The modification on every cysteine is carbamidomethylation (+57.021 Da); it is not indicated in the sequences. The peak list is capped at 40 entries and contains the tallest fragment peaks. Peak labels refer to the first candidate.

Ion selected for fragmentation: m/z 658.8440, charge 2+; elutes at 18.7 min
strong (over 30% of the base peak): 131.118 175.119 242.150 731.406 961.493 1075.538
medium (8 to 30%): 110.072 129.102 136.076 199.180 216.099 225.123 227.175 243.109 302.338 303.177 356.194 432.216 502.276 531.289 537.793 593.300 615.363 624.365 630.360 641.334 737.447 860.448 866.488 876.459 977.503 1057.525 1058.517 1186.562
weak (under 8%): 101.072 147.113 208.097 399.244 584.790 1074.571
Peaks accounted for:
m/z 175.119: y1 +R
m/z 303.177: y2 +Q
m/z 432.216: y3 +E
m/z 531.289: y4 +V
m/z 630.360: y5 +V
m/z 731.406: y6 +T
m/z 860.448: y7 +E
m/z 961.493: y8 +T
m/z 1075.538: y9 +N
m/z 242.150: b2 +IQ
m/z 356.194: b3 +N
m/z 1057.525: y9-18
m/z 1058.517: y9-17
m/z 1186.562: y10-17
m/z 593.300: y10-18^2+
m/z 225.123: b2-17
m/z 216.099: NT internal
m/z 243.109: QN internal
m/z 101.072: Imm-Q
Potential peptides:
- IQNTETVVEQR (high, 99%)
Mods: none; Formula: C54H93N17O21; Monoisotopic mass: 1315.6732 Da; Precursor error: +0.2 ppm; Intensity explained: 65%; Cleavages seen: 9 of 10; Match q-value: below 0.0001; Observed mass: 1315.673 Da; Order taken from the database: I1-Q2

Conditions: Sampled organism(s): Giardia duodenalis assemblage B. Experimental condition: strain: WBC6; material: trophozoites; genotype: wild type (untransfected); medium: modified TYI-S-33. Digestion: trypsin. Fragmentation: HCD; instrument: Q Exactive HF.